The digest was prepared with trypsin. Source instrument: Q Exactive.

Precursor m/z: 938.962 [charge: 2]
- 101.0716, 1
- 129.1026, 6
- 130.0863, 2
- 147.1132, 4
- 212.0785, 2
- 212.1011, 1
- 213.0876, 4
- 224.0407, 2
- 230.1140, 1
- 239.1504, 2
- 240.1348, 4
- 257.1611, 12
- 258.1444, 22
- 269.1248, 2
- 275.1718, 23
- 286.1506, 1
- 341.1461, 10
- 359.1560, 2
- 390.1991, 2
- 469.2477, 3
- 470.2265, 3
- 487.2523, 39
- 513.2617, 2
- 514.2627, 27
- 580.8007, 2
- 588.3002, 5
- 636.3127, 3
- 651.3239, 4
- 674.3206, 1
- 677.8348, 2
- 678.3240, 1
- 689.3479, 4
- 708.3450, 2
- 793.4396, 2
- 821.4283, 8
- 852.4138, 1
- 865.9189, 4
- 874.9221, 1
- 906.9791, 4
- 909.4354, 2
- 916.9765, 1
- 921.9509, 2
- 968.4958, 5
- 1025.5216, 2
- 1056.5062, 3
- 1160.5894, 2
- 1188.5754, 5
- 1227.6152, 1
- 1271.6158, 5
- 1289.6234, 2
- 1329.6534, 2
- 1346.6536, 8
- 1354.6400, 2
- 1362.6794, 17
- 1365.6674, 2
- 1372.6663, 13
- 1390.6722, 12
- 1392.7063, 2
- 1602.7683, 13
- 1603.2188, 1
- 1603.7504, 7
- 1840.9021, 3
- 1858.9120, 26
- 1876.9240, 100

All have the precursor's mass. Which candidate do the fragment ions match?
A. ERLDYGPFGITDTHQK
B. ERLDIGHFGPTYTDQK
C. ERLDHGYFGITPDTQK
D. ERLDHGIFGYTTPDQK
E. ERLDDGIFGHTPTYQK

Result: D, ERLDHGIFGYTTPDQK. Matched b and y ion counts: 6 for A, 14 for B, 12 for C, 22 for D and 6 for E.

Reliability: 98%
Explained peaks: {"precursor": 1876.9240, "y4": 487.2523, "b4": 514.2627, "y2": 275.1718, "y2-NH3": 258.1444, "a12": 1362.6794, "b14": 1602.7683, "b12-H2O": 1372.6663, "y2-H2O": 257.1611, "b12": 1390.6722, "int PDQ": 341.1461, "b7": 821.4283, "y12-NH3": 1346.6536, "y1-H2O": 129.1026, "b10": 1188.5754, "y5": 588.3002, "b8": 968.4958, "b11-H2O": 1271.6158, "y6": 689.3479, "int PD": 213.0876, "b5": 651.3239, "b15++": 865.9189, "y1": 147.1132, "y4-NH3": 470.2265, "b11-H2O++": 636.3127, "y9": 1056.5062, "y4-H2O": 469.2477, "a10": 1160.5894, "b6": 708.3450, "b2-NH3": 269.1248, "b11": 1289.6234, "y3": 390.1991, "y1-NH3": 130.0863, "b9": 1025.5216, "b9++": 513.2617, "y8": 909.4354, "b2": 286.1506, "y7": 852.4138, "Q immonium": 101.0716}